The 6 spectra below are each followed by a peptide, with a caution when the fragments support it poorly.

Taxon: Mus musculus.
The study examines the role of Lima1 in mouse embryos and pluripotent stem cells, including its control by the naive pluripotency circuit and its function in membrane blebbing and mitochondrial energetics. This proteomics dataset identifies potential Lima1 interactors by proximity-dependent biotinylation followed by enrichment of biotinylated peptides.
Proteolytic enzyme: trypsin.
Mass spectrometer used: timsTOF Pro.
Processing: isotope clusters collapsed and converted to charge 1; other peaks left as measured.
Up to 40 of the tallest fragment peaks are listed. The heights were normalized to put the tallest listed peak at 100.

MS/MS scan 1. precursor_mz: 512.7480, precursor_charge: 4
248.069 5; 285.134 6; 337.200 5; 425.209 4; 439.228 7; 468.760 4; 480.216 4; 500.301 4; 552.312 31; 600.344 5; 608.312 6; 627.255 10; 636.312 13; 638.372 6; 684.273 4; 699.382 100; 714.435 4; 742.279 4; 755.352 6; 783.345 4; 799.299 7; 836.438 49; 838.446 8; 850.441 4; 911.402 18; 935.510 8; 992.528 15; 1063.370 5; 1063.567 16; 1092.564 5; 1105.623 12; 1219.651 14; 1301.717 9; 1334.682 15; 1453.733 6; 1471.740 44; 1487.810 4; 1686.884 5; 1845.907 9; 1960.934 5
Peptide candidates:
1) SDC(cam)TIHDGVAGVHFIYTR - secure, 99%
Fragment annotation: 699.382 y5; 836.438 y6; 1471.740 y13; 552.312 y4; 1063.567 y9; 1334.682 y12; 992.528 y8; 1219.651 y11; 1845.907 y16; 935.510 y7; 439.228 y3; 285.134 internal HF; 1453.733 y13-H2O; 1960.934 y17

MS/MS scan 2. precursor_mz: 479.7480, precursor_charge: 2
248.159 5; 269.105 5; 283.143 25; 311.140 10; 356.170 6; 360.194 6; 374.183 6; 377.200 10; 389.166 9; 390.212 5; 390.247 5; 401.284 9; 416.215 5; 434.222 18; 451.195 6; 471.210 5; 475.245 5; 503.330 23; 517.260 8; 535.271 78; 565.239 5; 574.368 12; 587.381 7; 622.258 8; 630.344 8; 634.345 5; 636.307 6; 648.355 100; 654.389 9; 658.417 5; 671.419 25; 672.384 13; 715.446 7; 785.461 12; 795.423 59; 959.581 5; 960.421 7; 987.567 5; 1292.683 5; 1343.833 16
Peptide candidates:
1) YFITGETK - secure, 99%
Fragment annotation: 648.355 y6; 535.271 y5; 795.423 y7; 283.143 a2; 434.222 y4; 311.140 b2; 377.200 y3; 389.166 internal TGET; 630.344 y6-H2O; 517.260 y5-H2O; 248.159 y2; 416.215 y4-H2O

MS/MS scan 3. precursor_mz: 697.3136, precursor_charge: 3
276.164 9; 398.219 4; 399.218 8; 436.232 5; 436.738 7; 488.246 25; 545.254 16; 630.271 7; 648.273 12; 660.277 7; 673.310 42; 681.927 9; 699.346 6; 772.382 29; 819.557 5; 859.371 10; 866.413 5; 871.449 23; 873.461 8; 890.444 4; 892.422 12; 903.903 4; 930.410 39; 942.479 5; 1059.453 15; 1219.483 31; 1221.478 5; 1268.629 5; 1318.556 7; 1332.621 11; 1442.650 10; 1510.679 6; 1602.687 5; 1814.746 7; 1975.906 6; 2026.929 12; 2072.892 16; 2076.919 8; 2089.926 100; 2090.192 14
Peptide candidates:
1) HFIM(ox)QVVC(cam)EAT(-h2o)QC(cam)PDTR - probable, 85%
Fragment annotation: 2089.926 precursor; 673.310 b5; 930.410 y8; 1219.483 y10; 772.382 b6; 488.246 y4; 871.449 b7; 545.254 b4; 1059.453 y9; 648.273 y5; 859.371 y7; 1442.650 b12; 276.164 y2; 630.271 y5-H2O; 1318.556 y11; 1602.687 b13; 436.232 b7 2+; 398.219 b3

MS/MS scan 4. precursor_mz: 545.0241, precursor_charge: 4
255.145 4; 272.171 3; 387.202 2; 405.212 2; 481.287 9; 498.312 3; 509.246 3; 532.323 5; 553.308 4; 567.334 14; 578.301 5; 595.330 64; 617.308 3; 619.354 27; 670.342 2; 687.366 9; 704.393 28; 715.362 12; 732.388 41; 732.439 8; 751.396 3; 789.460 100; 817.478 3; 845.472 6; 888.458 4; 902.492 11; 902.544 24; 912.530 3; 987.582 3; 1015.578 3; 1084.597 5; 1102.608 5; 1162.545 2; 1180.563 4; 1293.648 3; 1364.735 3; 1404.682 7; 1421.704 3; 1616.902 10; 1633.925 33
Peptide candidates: no confident match

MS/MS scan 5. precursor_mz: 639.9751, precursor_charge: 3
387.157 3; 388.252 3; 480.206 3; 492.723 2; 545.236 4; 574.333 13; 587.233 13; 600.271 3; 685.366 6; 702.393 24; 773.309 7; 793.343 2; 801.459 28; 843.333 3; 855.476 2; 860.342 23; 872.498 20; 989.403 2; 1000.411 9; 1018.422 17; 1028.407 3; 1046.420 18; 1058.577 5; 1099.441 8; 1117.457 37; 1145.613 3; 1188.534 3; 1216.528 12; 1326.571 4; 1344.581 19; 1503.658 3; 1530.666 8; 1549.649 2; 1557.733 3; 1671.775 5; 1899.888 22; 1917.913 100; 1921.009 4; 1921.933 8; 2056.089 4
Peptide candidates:
1) ENS(-h2o)HHWSWAVQWLQK - uncertain, 55%
2) E(-h2o)NSHHWSWAVQWLQK - outside chance, 30%
The site of the modification is ambiguous.
Fragment annotation for the first candidate: 1917.913 precursor; 1117.457 b9; 801.459 y6; 702.393 y5; 860.342 b7; 872.498 y7; 1344.581 b11; 1046.420 b8; 1018.422 a8; 587.233 b5; 574.333 y4; 1216.528 b10; 1099.441 b9-H2O; 1530.666 b12; 773.309 b6; 685.366 y5-NH3; 1058.577 y8; 1326.571 b11-H2O; 387.157 b6 2+; 1028.407 b8-H2O; 388.252 y3; 1188.534 a10; 1145.613 y9; 855.476 y7-NH3

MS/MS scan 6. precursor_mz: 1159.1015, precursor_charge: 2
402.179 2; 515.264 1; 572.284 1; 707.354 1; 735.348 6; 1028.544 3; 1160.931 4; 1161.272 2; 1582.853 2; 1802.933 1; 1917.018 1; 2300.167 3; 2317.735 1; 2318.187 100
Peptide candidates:
1) C(cam)LQIGYPTVASVPHSIINGYK - probable, 90%
Fragment annotation: 735.348 b6; 1028.544 y9; 402.179 b3; 1582.853 y15; 572.284 b5; 707.354 a6; 515.264 b4; 1802.933 y17